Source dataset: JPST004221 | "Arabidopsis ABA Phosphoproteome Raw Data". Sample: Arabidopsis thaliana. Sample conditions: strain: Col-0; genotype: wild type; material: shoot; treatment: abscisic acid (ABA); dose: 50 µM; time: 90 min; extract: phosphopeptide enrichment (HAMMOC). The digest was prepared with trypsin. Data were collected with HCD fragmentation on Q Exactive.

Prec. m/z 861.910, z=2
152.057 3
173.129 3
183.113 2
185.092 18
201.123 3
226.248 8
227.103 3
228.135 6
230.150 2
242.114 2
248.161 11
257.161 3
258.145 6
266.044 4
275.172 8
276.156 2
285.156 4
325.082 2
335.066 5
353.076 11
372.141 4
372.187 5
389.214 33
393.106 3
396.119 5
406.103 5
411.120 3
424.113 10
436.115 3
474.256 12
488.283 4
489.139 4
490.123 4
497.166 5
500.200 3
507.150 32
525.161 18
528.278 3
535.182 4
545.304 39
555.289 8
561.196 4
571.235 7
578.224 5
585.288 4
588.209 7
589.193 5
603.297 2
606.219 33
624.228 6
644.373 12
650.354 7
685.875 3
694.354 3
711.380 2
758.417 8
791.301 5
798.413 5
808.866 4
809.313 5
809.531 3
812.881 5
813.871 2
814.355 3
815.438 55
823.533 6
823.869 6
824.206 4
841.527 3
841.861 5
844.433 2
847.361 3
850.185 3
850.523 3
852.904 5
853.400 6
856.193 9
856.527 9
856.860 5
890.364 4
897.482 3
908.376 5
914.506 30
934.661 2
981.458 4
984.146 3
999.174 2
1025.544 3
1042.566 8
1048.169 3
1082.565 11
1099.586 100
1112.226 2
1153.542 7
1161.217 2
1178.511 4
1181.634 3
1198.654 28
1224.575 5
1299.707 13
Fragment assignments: 275.17 [y2] | 389.21 [y3] | 488.28 [y4] | 545.30 [y5] | 644.37 [y6] | 758.42 [y7] | 815.44 [y8] | 914.51 [y9] | 1042.57 [y10] | 1099.59 [y11] | 1198.65 [y12] | 1299.71 [y13] | 650.35 [y13²⁺] | 685.88 [y14²⁺] | 266.04 [b2] | 353.08 [b3] | 424.11 [b4] | 525.16 [b5] | 624.23 [b6] | 809.31 [b8] | 908.38 [b9] | 1178.51 [b12] | 257.16 [y2-H2O] | 258.15 [y2-NH3] | 372.19 [y3-NH3] | 528.28 [y5-NH3] | 798.41 [y8-NH3] | 897.48 [y9-NH3] | 1025.54 [y10-NH3] | 1082.57 [y11-NH3] | 1181.63 [y12-NH3] | 335.07 [b3-H2O] | 406.10 [b4-H2O] | 507.15 [b5-H2O] | 606.22 [b6-H2O] | 791.30 [b8-H2O] | 890.36 [b9-H2O] | 325.08 [a3] | 396.12 [a4] | 497.17 [a5] | 852.90 [parent-H2O²⁺] | 853.40 [parent-NH3²⁺] | 173.13 [internal TV-CO] | 183.11 [internal TV-H2O] | 201.12 [internal TV] | 228.14 [internal QV] | 285.16 [internal VGQ] | 411.12 [internal C[Trioxidation]SAT]
First choice: NC[Trioxidation]SATVGQVGNVGVNQK
How sure: strong, 90%
Mods: trioxidation on C2; Molecular formula: C67H115N23O28S; Calculated mass: 1721.8003 Da; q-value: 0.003; Order taken from the database: N1-C2, Q16-K17